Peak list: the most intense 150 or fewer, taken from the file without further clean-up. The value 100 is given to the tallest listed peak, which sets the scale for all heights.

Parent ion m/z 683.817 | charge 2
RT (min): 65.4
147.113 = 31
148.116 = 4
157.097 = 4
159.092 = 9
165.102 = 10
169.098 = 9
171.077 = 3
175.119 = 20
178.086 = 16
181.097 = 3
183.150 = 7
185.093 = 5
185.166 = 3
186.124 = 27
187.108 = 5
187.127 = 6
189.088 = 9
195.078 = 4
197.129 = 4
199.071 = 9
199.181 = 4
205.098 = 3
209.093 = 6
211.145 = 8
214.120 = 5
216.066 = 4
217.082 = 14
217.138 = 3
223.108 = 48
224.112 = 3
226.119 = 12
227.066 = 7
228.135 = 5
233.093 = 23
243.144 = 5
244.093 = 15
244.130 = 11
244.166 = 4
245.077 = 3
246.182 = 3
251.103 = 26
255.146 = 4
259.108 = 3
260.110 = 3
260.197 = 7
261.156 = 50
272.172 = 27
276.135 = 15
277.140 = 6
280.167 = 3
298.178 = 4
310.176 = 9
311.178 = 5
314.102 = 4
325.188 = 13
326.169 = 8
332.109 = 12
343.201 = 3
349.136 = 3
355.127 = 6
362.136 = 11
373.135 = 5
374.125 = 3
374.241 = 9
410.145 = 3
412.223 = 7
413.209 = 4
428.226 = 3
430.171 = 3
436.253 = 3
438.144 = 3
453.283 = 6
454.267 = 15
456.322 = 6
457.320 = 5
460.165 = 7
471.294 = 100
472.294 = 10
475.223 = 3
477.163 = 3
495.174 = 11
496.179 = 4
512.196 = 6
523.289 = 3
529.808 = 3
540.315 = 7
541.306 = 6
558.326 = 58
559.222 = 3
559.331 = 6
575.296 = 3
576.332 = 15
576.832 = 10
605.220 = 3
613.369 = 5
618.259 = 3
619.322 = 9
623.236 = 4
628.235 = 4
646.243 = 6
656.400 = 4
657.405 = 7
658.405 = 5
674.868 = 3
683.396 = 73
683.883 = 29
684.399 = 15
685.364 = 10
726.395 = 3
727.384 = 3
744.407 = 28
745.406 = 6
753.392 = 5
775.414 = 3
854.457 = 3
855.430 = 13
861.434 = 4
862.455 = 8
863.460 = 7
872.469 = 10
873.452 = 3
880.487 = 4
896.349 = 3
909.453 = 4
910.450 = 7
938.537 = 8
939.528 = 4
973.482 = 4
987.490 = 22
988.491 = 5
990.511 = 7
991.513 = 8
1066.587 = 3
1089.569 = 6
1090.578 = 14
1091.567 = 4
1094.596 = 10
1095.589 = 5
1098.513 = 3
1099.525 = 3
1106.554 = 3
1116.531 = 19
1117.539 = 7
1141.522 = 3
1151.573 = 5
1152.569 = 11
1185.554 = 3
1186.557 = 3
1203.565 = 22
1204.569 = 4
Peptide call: YSEDQWSPLNK [0.99]
Mods: none
Intensity explained: 54%
Backbone bonds with an ion: 10 of 10
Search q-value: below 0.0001
Measured neutral mass: 1365.619 Da
Order taken from the database: none
Fragment matches: 147.113 [y1+], 148.116 [y1+ M+1], 157.097 [SP-CO internal], 159.092 [imm. W], 183.150 [PL-CO internal], 185.093 [SP internal], 189.088 [SE-CO internal], 199.071 [SE-H2O internal], 211.145 [PL internal], 217.082 [SE internal], 223.108 [a2+], 224.112 [a2+ M+1], 227.066 [ED-H2O internal], 228.135 [LN internal], 233.093 [b2-H2O+], 243.144 [y2-H2O+], 244.093 [DQ internal], 244.130 [y2-NH3+], 245.077 [ED internal], 251.103 [b2+], 261.156 [y2+], 280.167 [SPL-H2O internal], 298.178 [SPL internal], 314.102 [SED-H2O internal], 325.188 [PLN internal], 332.109 [SED internal], 355.127 [EDQ-H2O internal], 362.136 [b3-H2O+], 373.135 [EDQ internal], 374.241 [y3+], 412.223 [SPLN internal], 428.226 [y7-NH3++], 430.171 [DQW internal], 453.283 [y4-H2O+], 454.267 [y4-NH3+], 471.294 [y4+], 472.294 [y4+ M+1], 477.163 [b4-H2O+], 495.174 [b4+], 496.179 [b4+ M+1], 540.315 [y5-H2O+], 558.326 [y5+], 559.331 [y5+ M+1], 605.220 [b5-H2O+], 623.236 [b5+], 726.395 [y6-H2O+], 727.384 [y6-NH3+], 744.407 [y6+], 745.406 [y6+ M+1], 854.457 [y7-H2O+], 855.430 [y7-NH3+], 872.469 [y7+], 896.349 [b7+], 987.490 [y8+], 988.491 [y8+ M+1], 1116.531 [y9+], 1117.539 [y9+ M+1], 1185.554 [y10-H2O+], 1186.557 [y10-H2O+ M+1], 1203.565 [y10+], 1204.569 [y10+ M+1]

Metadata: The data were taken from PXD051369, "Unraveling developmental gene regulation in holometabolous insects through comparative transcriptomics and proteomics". organism=Bombyx mori. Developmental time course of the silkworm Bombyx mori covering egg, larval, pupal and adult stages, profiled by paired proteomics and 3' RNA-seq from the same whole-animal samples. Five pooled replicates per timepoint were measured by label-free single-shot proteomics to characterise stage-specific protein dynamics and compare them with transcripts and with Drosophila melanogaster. The sample: material: whole animal; time: pupa, day 3 post-pupation; stage: pupa. The sample was digested using trypsin. How were the spectra acquired? On Orbitrap Exploris 480, using HCD.